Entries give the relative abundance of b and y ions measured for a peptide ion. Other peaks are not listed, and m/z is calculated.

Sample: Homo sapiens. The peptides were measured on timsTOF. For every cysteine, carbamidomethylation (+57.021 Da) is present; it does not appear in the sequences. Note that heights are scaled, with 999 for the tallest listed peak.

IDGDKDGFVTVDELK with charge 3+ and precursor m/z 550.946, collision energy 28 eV
474.227:971 b9^2,
504.266:576 y4,
504.274:583 y9^2,
603.335:700 y5,
701.310:270 b7,
711.859:999 y13^2,
769.373:839 y14^2,
803.451:409 y7,
848.378:284 b8

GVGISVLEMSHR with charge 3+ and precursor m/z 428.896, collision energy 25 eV
530.250:490 y4,
564.795:999 y10^2,
659.293:520 y5,
772.377:715 y6,
958.477:454 y8

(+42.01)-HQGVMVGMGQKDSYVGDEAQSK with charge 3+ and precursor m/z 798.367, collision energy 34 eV
433.241:139 y4,
562.283:174 y5,
598.289:682 b11^2,
677.310:217 y6,
699.319:537 b13^2,
734.332:220 y7,
780.850:235 b14^2,
821.872:178 y15^2,
830.385:149 b15^2,
833.400:999 y8,
996.463:228 y9,
1043.483:139 y20^2,
1083.495:235 y10,
1198.522:117 y11,
1310.598:274 b12

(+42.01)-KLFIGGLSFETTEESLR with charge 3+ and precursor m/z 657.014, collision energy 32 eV
367.688:999 y6^2,
375.235:333 y3,
429.758:397 b8^2,
504.278:563 y4,
544.349:211 b4,
633.320:506 y5,
658.392:397 b6,
734.368:448 y6,
835.416:685 y7,
858.508:608 b8,
964.458:199 y8,
1005.577:269 b9,
1111.527:295 y9,
1134.619:346 b10,
1198.559:256 y10,
1235.667:186 b11